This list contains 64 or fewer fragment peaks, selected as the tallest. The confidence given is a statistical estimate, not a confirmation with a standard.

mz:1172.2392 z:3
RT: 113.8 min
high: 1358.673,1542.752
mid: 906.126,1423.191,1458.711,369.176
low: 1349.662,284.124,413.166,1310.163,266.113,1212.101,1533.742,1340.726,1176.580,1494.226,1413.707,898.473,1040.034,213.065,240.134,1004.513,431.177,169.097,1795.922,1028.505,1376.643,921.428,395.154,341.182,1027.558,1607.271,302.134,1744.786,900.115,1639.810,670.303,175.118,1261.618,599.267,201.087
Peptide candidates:
1) [Acetyl]-ASTEPAAEPPVAGSEAPDRPSDEAILQQQNQIR (prob. 99%)
Elemental formula: C147H236N44O56
Theoretical neutral mass: 3513.6972 Da
Precursor mass error: -0.4 ppm
Share of listed intensity explained: 85%
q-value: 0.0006
Organism: Chlamydomonas reinhardtii
Stretches of unproven order: A1-S2, G13-E15, P17-D18, P20-D22, E23-I25, L26-I32
What each peak is: y1 = 175.118; y8 = 1027.558; y11 = 1340.726; y14 = 1639.810; y15 = 1795.922; y15^2+ = 898.473; y17^2+ = 1004.513; y18^2+ = 1040.034; y21^2+ = 1176.580; y22^2+ = 1212.101; y23^2+ = 1261.618; y24^2+ = 1310.163; y25^2+ = 1358.673; y26^2+ = 1423.191; y27^2+ = 1458.711; y28^2+ = 1494.226; y29^2+ = 1542.752; y30^2+ = 1607.271; b2 = 201.087; b3 = 302.134; b4 = 431.177; b6 = 599.267; b7 = 670.303; y25-18^2+ = 1349.662; y29-18^2+ = 1533.742; b3-18 = 284.124; b4-18 = 413.166; int PA = 169.097; int PAA = 240.134; int EPAA = 369.176

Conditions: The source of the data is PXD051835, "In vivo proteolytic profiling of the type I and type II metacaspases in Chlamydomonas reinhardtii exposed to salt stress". Organism(s): Chlamydomonas reinhardtii. For digestion, trypsin was used. The mass spectrometer used for acquisition was Q Exactive HF.